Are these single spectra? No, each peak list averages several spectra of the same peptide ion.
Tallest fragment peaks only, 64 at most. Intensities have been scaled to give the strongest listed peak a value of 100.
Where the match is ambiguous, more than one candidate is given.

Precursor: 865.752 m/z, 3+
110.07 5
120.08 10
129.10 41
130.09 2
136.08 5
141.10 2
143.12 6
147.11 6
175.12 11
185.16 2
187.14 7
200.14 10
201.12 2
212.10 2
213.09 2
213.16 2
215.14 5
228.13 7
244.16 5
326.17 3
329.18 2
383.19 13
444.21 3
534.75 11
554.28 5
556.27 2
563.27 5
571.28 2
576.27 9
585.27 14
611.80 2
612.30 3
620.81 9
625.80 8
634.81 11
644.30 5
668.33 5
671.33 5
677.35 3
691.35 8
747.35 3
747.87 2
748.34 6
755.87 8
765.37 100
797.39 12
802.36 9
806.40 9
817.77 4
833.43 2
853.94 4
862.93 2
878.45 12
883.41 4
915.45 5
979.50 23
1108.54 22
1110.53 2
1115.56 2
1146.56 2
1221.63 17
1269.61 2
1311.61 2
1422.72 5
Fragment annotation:
y6 765.37
y8 979.50
y9 1108.54
y10 1221.63
y6²⁺ 383.19
y7 878.45
y1 175.12
Imm-F 120.08
b2 200.14
internal NI 228.13
internal TL-CO 187.14
y6-NH3 748.34
b6 671.33
internal TL 215.14
y4 554.28
b8-CH4SO 883.41
b4 444.21
y6-H2O 747.35
b3 329.18
internal VL 213.16
internal PN 212.10
internal VL-CO 185.16
Putative peptide: AKEDNIEM(+15.99)QGT(+42.01)VLETLPNTMFR
Est. probability: 0.99
Share of listed intensity explained: 52%
Bond coverage: 11 of 21
Organism: Escherichia coli
Order not fixed by the main ion series: A1-K2, N5-I6, E7-V12, P17-N18, T19-F21

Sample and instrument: Biological source: Escherichia coli. Peptide fragmentation: HCD.